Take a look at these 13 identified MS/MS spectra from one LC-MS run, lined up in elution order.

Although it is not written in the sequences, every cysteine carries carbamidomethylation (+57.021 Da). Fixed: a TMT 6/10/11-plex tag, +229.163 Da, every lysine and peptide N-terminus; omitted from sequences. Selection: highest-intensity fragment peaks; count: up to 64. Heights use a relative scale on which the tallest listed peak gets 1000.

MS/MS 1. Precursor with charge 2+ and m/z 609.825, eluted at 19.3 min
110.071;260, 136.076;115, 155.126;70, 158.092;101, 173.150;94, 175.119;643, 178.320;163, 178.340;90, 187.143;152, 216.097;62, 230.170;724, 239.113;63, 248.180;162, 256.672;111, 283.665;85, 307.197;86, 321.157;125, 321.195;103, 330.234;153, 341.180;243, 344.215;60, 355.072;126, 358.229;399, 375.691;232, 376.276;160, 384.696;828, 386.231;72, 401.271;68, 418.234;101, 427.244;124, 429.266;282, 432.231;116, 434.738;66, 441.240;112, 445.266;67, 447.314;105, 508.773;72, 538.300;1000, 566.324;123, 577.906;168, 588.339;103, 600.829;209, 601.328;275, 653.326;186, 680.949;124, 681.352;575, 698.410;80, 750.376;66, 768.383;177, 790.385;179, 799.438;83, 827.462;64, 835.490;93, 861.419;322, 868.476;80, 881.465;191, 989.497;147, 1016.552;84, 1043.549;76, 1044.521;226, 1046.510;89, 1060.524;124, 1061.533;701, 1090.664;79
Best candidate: QAHDSLYR (very strong)
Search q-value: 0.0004
Observed mass: 1217.635 Da
Peak assignments:
| m/z | ion |
|---|---|
| 175.12 | y1 |
| 538.30 | y4 |
| 653.33 | y5 |
| 790.39 | y6 |
| 861.42 | y7 |
| 358.23 | b1 |
| 429.27 | b2 |
| 566.32 | b3 |
| 681.35 | b4 |
| 341.18 | b4(2+) |
| 768.38 | b5 |
| 384.70 | b5(2+) |
| 881.47 | b6 |
| 441.24 | b6(2+) |
| 158.09 | y1-NH3 |
| 321.16 | y2-NH3 |
| 750.38 | b5-H2O |
| 375.69 | b5-H2O(2+) |
| 432.23 | b6-H2O(2+) |
| 330.23 | a1 |
| 401.27 | a2 |
| 110.07 | H immonium |
| 136.08 | Y immonium |
| 230.17 | tag ion |

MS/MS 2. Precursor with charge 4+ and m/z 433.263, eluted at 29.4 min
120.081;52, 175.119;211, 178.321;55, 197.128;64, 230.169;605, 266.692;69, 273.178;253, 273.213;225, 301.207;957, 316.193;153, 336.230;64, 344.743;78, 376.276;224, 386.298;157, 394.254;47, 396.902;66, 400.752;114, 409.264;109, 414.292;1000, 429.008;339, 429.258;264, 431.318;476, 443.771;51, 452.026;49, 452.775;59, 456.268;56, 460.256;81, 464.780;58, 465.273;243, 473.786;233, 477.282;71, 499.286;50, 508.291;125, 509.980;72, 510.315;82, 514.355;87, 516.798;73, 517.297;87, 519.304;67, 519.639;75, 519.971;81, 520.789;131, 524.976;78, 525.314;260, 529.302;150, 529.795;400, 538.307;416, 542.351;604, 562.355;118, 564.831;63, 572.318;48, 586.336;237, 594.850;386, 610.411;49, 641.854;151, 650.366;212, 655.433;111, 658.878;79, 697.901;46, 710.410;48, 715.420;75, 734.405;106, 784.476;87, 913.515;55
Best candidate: ALQLEEERKR (very strong)
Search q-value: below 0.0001
Observed mass: 1729.023 Da
Peak assignments:
| m/z | ion |
|---|---|
| 175.12 | y1 |
| 266.69 | y2(2+) |
| 344.74 | y3(2+) |
| 409.26 | y4(2+) |
| 273.18 | y4(3+) |
| 473.79 | y5(2+) |
| 316.19 | y5(3+) |
| 538.31 | y6(2+) |
| 594.85 | y7(2+) |
| 396.90 | y7(3+) |
| 658.88 | y8(2+) |
| 715.42 | y9(2+) |
| 477.28 | y9(3+) |
| 301.21 | b1 |
| 414.29 | b2 |
| 542.35 | b3 |
| 655.43 | b4 |
| 784.48 | b5 |
| 913.52 | b6 |
| 336.23 | y3-NH3(2+) |
| 400.75 | y4-NH3(2+) |
| 464.78 | y5-H2O(2+) |
| 465.27 | y5-NH3(2+) |
| 529.30 | y6-H2O(2+) |
| 529.80 | y6-NH3(2+) |
| 586.34 | y7-NH3(2+) |
| 650.37 | y8-NH3(2+) |
| 273.21 | a1 |
| 386.30 | a2 |
| 514.36 | a3 |
| 429.01 | precursor-NH3(4+) |
| 230.17 | tag ion |
| 429.26 | precursor-NH3(4+) 13C |

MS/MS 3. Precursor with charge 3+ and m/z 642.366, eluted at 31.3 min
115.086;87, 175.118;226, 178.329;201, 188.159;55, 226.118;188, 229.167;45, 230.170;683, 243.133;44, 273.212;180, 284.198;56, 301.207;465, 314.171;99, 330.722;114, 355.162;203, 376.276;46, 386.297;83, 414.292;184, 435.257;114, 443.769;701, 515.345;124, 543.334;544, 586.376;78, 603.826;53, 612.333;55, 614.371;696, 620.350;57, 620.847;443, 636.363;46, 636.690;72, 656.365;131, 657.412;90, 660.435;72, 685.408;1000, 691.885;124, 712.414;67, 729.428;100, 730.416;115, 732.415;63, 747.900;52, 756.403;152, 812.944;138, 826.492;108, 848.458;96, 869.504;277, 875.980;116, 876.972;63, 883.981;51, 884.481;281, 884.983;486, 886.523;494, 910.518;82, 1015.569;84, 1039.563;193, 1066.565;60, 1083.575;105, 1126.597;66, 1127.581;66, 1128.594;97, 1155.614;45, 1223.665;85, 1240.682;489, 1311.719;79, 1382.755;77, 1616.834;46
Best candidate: AIEAAPQEPEQKR (very strong)
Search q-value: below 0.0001
Observed mass: 1924.076 Da
Peak assignments:
| m/z | ion |
|---|---|
| 175.12 | y1 |
| 660.44 | y3 |
| 330.72 | y3(2+) |
| 886.52 | y5 |
| 443.77 | y5(2+) |
| 1015.57 | y6 |
| 1240.68 | y8 |
| 620.85 | y8(2+) |
| 1311.72 | y9 |
| 656.37 | y9(2+) |
| 1382.76 | y10 |
| 691.89 | y10(2+) |
| 756.40 | y11(2+) |
| 812.94 | y12(2+) |
| 301.21 | b1 |
| 414.29 | b2 |
| 543.33 | b3 |
| 614.37 | b4 |
| 685.41 | b5 |
| 910.52 | b7 |
| 1039.56 | b8 |
| 875.98 | b12(2+) |
| 869.50 | y5-NH3 |
| 435.26 | y5-NH3(2+) |
| 1126.60 | y7-NH3 |
| 1223.67 | y8-NH3 |
| 612.33 | y8-NH3(2+) |
| 747.90 | y11-NH3(2+) |
| 273.21 | a1 |
| 386.30 | a2 |
| 515.35 | a3 |
| 586.38 | a4 |
| 657.41 | a5 |
| 636.36 | precursor-H2O(3+) |
| 636.69 | precursor-NH3(3+) |
| 226.12 | int(PQ) |
| 243.13 | int(IE) |
| 314.17 | int(IEA) |
| 355.16 | int(PQE) |
| 712.41 | int(PEQK) |
| 230.17 | tag ion |

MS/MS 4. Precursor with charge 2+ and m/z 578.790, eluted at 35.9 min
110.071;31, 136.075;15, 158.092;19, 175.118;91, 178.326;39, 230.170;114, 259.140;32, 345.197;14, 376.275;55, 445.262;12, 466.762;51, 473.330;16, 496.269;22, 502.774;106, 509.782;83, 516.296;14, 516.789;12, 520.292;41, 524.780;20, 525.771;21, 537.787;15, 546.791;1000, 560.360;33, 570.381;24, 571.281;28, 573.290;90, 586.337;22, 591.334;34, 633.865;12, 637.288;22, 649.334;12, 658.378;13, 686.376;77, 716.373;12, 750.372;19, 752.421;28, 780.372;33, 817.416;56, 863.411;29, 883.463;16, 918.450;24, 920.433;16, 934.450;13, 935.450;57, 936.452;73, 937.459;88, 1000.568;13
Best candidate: M[Oxidation]MEIMTR (strong)
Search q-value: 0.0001
Observed mass: 1155.565 Da
Peak assignments:
| m/z | ion |
|---|---|
| 175.12 | y1 |
| 520.29 | y4 |
| 649.33 | y5 |
| 780.37 | y6 |
| 637.29 | b3 |
| 750.37 | b4 |
| 158.09 | y1-NH3 |
| 259.14 | y2-NH3 |
| 573.29 | b3-CH4SO |
| 686.38 | b4-CH4SO |
| 817.42 | b5-CH4SO |
| 546.79 | precursor-CH4SO(2+) |
| 230.17 | tag ion |

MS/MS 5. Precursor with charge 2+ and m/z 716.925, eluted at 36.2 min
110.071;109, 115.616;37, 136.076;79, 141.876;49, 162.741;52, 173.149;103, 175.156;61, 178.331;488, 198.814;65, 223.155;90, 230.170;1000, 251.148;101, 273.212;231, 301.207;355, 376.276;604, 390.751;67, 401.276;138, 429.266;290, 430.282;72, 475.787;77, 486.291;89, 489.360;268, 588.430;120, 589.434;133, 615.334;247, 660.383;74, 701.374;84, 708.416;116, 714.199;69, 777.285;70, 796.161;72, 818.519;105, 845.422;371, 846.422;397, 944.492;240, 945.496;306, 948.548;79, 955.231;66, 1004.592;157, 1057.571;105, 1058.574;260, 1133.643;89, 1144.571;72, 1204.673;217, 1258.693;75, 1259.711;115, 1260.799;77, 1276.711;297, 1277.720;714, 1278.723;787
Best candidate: AQGETEVLK (very strong)
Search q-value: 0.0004
Observed mass: 1431.835 Da
Peak assignments:
| m/z | ion |
|---|---|
| 376.28 | y1 |
| 489.36 | y2 |
| 588.43 | y3 |
| 818.52 | y5 |
| 1004.59 | y7 |
| 301.21 | b1 |
| 429.27 | b2 |
| 486.29 | b3 |
| 615.33 | b4 |
| 845.42 | b6 |
| 944.49 | b7 |
| 1057.57 | b8 |
| 273.21 | a1 |
| 401.28 | a2 |
| 708.42 | precursor-NH3(2+) |
| 230.17 | tag ion |
| 846.42 | b6 13C |

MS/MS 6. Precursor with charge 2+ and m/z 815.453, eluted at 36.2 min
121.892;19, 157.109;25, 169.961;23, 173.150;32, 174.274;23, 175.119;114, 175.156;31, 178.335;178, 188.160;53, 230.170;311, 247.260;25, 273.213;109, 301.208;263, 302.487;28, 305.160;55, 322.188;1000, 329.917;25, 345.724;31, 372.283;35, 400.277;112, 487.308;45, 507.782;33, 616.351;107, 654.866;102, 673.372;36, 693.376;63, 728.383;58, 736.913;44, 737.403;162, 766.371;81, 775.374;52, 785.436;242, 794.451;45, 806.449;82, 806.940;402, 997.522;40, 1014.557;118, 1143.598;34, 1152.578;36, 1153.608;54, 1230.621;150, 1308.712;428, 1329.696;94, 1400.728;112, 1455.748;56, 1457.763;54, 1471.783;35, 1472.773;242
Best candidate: AVSEGYKDFR (very strong)
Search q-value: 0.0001
Observed mass: 1628.891 Da
Peak assignments:
| m/z | ion |
|---|---|
| 175.12 | y1 |
| 322.19 | y2 |
| 1014.56 | y6 |
| 507.78 | y6(2+) |
| 1143.60 | y7 |
| 1230.62 | y8 |
| 1329.70 | y9 |
| 301.21 | b1 |
| 400.28 | b2 |
| 487.31 | b3 |
| 616.35 | b4 |
| 673.37 | b5 |
| 1308.71 | b8 |
| 654.87 | b8(2+) |
| 157.11 | y1-H2O |
| 305.16 | y2-NH3 |
| 997.52 | y6-NH3 |
| 273.21 | a1 |
| 372.28 | a2 |
| 806.45 | precursor-H2O(2+) |
| 806.94 | precursor-NH3(2+) |
| 693.38 | int(GYKD) |
| 230.17 | tag ion |

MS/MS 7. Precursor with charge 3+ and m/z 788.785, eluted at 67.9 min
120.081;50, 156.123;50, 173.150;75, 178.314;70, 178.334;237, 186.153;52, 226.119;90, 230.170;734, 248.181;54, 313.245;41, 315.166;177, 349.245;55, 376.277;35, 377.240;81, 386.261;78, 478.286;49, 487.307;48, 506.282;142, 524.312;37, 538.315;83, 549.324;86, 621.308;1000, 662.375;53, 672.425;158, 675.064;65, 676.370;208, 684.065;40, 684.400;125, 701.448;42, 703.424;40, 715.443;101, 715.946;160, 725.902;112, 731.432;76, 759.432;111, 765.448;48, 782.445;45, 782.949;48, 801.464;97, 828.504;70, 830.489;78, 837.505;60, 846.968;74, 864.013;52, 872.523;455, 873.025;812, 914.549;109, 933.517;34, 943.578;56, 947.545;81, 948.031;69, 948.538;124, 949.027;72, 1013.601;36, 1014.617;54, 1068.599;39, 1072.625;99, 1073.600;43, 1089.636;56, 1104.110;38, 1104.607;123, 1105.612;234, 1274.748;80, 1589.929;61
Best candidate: FEDPKFEVIEKPQA (very strong)
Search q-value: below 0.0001
Observed mass: 2363.333 Da
Peak assignments:
| m/z | ion |
|---|---|
| 315.17 | y3 |
| 672.43 | y4 |
| 801.46 | y5 |
| 914.55 | y6 |
| 872.52 | y11(2+) |
| 377.24 | b1 |
| 506.28 | b2 |
| 621.31 | b3 |
| 538.32 | b5(2+) |
| 676.37 | b7(2+) |
| 725.90 | b8(2+) |
| 782.45 | b9(2+) |
| 846.97 | b10(2+) |
| 864.01 | y11-NH3(2+) |
| 349.25 | a1 |
| 478.29 | a2 |
| 731.43 | int(PKFE) |
| 943.58 | int(PKFEVI) |
| 120.08 | F immonium |
| 230.17 | tag ion |
| 782.95 | b9(2+) 13C |
| 873.03 | y11(2+) 13C |

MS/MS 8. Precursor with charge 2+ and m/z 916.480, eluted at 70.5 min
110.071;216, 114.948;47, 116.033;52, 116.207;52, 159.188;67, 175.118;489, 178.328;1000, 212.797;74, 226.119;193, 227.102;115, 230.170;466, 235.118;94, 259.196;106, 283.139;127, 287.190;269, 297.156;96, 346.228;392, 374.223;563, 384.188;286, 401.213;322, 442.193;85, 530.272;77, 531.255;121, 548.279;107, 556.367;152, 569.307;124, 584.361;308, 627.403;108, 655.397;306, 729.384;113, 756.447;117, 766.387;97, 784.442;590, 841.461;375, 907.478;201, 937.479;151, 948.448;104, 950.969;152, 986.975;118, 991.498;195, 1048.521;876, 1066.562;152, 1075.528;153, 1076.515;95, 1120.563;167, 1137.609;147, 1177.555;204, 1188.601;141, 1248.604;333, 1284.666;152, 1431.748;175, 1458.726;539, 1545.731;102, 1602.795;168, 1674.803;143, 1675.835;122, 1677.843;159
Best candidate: GSPLAEGPQAFFPER (very strong)
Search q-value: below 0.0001
Observed mass: 1830.945 Da
Peak assignments:
| m/z | ion |
|---|---|
| 175.12 | y1 |
| 401.21 | y3 |
| 548.28 | y4 |
| 766.39 | y6 |
| 991.50 | y8 |
| 1048.52 | y9 |
| 1177.56 | y10 |
| 1248.60 | y11 |
| 1458.73 | y13 |
| 287.19 | b1 |
| 374.22 | b2 |
| 584.36 | b4 |
| 655.40 | b5 |
| 784.44 | b6 |
| 841.46 | b7 |
| 1066.56 | b9 |
| 1137.61 | b10 |
| 1284.67 | b11 |
| 1431.75 | b12 |
| 384.19 | y3-NH3 |
| 530.27 | y4-H2O |
| 531.26 | y4-NH3 |
| 259.20 | a1 |
| 346.23 | a2 |
| 556.37 | a4 |
| 627.40 | a5 |
| 756.45 | a6 |
| 907.48 | precursor-H2O(2+) |
| 226.12 | int(PQ) |
| 227.10 | int(PE) |
| 283.14 | int(GPQ) |
| 297.16 | int(PQA) |
| 230.17 | tag ion |

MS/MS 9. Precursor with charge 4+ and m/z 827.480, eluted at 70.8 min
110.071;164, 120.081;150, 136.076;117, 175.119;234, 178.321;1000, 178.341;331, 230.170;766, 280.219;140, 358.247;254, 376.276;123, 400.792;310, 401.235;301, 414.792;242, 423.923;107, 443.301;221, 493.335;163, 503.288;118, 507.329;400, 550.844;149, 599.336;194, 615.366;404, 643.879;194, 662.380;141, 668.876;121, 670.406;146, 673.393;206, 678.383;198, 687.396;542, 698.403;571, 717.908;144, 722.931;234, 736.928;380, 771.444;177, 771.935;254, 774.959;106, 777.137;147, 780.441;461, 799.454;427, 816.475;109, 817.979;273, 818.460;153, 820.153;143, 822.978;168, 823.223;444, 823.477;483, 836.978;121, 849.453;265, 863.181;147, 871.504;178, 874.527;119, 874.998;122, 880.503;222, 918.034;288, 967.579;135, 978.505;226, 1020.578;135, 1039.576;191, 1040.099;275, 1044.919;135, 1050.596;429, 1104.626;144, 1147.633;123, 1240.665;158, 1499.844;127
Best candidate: KQLGQSEGSVSLSLVKEQAFGGLTR (very strong)
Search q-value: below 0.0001
Observed mass: 3305.891 Da
Peak assignments:
| m/z | ion |
|---|---|
| 175.12 | y1 |
| 503.29 | y5 |
| 849.45 | y8 |
| 978.51 | y9 |
| 717.91 | y11(2+) |
| 817.98 | y13(2+) |
| 874.53 | y14(2+) |
| 918.03 | y15(2+) |
| 967.58 | y16(2+) |
| 1039.58 | y18(2+) |
| 1147.63 | y20(2+) |
| 358.25 | b2(2+) |
| 414.79 | b3(2+) |
| 443.30 | b4(2+) |
| 507.33 | b5(2+) |
| 550.84 | b6(2+) |
| 615.37 | b7(2+) |
| 643.88 | b8(2+) |
| 687.40 | b9(2+) |
| 736.93 | b10(2+) |
| 780.44 | b11(2+) |
| 836.98 | b12(2+) |
| 880.50 | b13(2+) |
| 777.14 | b16(3+) |
| 820.15 | b17(3+) |
| 1044.92 | b24(3+) |
| 678.38 | b9-H2O(2+) |
| 771.44 | b11-H2O(2+) |
| 771.94 | b11-NH3(2+) |
| 871.50 | b13-H2O(2+) |
| 822.98 | precursor-H2O(4+) |
| 823.22 | precursor-NH3(4+) |
| 120.08 | F immonium |
| 230.17 | tag ion |
| 823.48 | precursor-NH3(4+) 13C |

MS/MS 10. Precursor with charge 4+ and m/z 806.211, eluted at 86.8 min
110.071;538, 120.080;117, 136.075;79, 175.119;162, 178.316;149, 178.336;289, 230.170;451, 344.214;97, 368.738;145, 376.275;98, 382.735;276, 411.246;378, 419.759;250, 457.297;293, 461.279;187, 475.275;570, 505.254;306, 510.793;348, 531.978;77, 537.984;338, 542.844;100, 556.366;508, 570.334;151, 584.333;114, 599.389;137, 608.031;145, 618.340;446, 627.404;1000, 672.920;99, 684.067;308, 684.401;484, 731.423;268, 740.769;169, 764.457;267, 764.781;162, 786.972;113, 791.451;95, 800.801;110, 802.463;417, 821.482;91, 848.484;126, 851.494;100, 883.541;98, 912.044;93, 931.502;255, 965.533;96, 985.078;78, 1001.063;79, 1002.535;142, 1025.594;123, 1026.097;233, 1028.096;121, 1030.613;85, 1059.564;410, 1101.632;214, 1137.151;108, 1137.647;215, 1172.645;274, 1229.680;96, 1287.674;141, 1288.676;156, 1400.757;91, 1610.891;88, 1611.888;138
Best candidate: NLVAHGQAFSKPILDLGAEALIMQAR (very strong)
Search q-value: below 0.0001
Observed mass: 3220.815 Da
Peak assignments:
| m/z | ion |
|---|---|
| 175.12 | y1 |
| 505.25 | y4 |
| 618.34 | y5 |
| 731.42 | y6 |
| 802.46 | y7 |
| 931.50 | y8 |
| 1002.54 | y9 |
| 1059.56 | y10 |
| 1172.65 | y11 |
| 1287.67 | y12 |
| 1400.76 | y13 |
| 1610.89 | y15 |
| 1028.10 | y17(2+) |
| 1101.63 | y18(2+) |
| 1137.15 | y19(2+) |
| 1229.68 | y21(2+) |
| 344.21 | b1 |
| 457.30 | b2 |
| 556.37 | b3 |
| 627.40 | b4 |
| 764.46 | b5 |
| 382.74 | b5(2+) |
| 821.48 | b6 |
| 411.25 | b6(2+) |
| 475.28 | b7(2+) |
| 510.79 | b8(2+) |
| 584.33 | b9(2+) |
| 537.98 | b11(3+) |
| 570.33 | b12(3+) |
| 608.03 | b13(3+) |
| 1025.59 | b15(2+) |
| 684.07 | b15(3+) |
| 740.77 | b17(3+) |
| 1137.65 | b18-NH3(2+) |
| 110.07 | H immonium |
| 120.08 | F immonium |
| 230.17 | tag ion |
| 684.40 | b15(3+) 13C |
| 1026.10 | b15(2+) 13C |
| 1288.68 | y12 13C |
| 1611.89 | y15 13C |

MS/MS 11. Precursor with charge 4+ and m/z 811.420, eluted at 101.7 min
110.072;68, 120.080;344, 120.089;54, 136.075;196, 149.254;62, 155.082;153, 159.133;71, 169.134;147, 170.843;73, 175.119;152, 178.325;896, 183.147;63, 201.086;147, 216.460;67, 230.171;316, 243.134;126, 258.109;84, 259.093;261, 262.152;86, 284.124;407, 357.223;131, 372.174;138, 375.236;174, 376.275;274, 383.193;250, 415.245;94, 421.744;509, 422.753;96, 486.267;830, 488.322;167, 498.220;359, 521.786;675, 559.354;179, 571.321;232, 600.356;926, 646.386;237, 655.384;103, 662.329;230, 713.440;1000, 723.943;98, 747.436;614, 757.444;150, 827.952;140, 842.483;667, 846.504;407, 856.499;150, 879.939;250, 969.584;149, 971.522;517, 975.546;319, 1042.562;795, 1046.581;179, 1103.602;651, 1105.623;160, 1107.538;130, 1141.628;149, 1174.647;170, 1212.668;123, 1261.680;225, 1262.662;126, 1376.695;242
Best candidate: EAGLLEEAVAGSGAPGEVDSAGAEVTSALLSR (very strong)
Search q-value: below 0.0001
Observed mass: 3241.651 Da
Peak assignments:
| m/z | ion |
|---|---|
| 175.12 | y1 |
| 262.15 | y2 |
| 375.24 | y3 |
| 488.32 | y4 |
| 559.35 | y5 |
| 646.39 | y6 |
| 747.44 | y7 |
| 846.50 | y8 |
| 975.55 | y9 |
| 1046.58 | y10 |
| 1103.60 | y11 |
| 1174.65 | y12 |
| 1261.68 | y13 |
| 1376.70 | y14 |
| 879.94 | y18(2+) |
| 600.36 | b4 |
| 713.44 | b5 |
| 842.48 | b6 |
| 971.52 | b7 |
| 1042.56 | b8 |
| 1141.63 | b9 |
| 1212.67 | b10 |
| 357.22 | y3-H2O |
| 415.25 | y8-NH3(2+) |
| 155.08 | int(PG) |
| 201.09 | int(EA) |
| 243.13 | int(LE) |
| 258.11 | int(GAE) |
| 259.09 | int(EE) |
| 284.12 | int(PGE) |
| 372.17 | int(LEE) |
| 383.19 | int(PGEV) |
| 498.22 | int(PGEVD) |
| 230.17 | tag ion |

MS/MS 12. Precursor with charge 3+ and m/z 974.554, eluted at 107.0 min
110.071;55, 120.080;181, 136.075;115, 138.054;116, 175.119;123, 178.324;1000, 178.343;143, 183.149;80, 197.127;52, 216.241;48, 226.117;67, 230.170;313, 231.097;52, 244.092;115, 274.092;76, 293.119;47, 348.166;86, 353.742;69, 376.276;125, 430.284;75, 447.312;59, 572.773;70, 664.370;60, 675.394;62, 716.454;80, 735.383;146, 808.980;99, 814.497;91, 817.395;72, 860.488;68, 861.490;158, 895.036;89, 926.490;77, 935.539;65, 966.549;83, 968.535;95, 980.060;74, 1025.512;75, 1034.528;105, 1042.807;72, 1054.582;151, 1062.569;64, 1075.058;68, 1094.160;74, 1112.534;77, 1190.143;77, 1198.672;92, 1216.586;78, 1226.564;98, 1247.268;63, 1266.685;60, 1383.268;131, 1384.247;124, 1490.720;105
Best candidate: SLIGVDKFLGQATVALDEVFGAGR (strong)
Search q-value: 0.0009
Observed mass: 2920.640 Da
Peak assignments:
| m/z | ion |
|---|---|
| 175.12 | y1 |
| 735.38 | y7 |
| 1034.53 | y10 |
| 1054.58 | y18(2+) |
| 1190.14 | y21(2+) |
| 430.28 | b2 |
| 814.50 | b6 |
| 716.45 | b9(2+) |
| 808.98 | b11(2+) |
| 895.04 | b13(2+) |
| 1094.16 | b17(2+) |
| 968.54 | precursor-H2O(3+) |
| 120.08 | F immonium |
| 230.17 | tag ion |

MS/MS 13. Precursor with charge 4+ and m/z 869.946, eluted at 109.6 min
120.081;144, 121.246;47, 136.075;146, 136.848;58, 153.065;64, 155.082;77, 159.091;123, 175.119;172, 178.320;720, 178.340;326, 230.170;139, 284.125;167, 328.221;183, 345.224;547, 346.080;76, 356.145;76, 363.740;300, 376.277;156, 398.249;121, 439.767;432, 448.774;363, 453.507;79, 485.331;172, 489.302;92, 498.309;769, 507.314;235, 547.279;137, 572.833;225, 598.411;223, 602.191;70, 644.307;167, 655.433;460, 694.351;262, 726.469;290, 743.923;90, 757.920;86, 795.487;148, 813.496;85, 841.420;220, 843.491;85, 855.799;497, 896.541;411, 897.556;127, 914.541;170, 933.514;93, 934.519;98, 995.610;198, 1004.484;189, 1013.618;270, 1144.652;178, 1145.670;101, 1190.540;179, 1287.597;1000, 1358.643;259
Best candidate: ALALGASTVMMGSLLAATTEAPGEYFFSDGIR (very strong)
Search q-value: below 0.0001
Observed mass: 3475.755 Da
Peak assignments:
| m/z | ion |
|---|---|
| 175.12 | y1 |
| 345.22 | y3 |
| 547.28 | y5 |
| 694.35 | y6 |
| 841.42 | y7 |
| 1004.48 | y8 |
| 1190.54 | y10 |
| 1287.60 | y11 |
| 644.31 | y11(2+) |
| 1358.64 | y12 |
| 485.33 | b3 |
| 598.41 | b4 |
| 655.43 | b5 |
| 726.47 | b6 |
| 813.50 | b7 |
| 914.54 | b8 |
| 1013.62 | b9 |
| 1144.65 | b10 |
| 795.49 | b7-H2O |
| 896.54 | b8-H2O |
| 995.61 | b9-H2O |
| 155.08 | int(PG) |
| 284.13 | int(PGE) |
| 120.08 | F immonium |
| 136.08 | Y immonium |
| 230.17 | tag ion |

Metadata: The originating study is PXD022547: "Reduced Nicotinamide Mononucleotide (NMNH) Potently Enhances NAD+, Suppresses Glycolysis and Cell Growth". The sample was taken from Homo sapiens. Recorded for this sample: material: cultured cells. enzyme=trypsin. MS2 spectra: HCD, acquired on Orbitrap Fusion Lumos.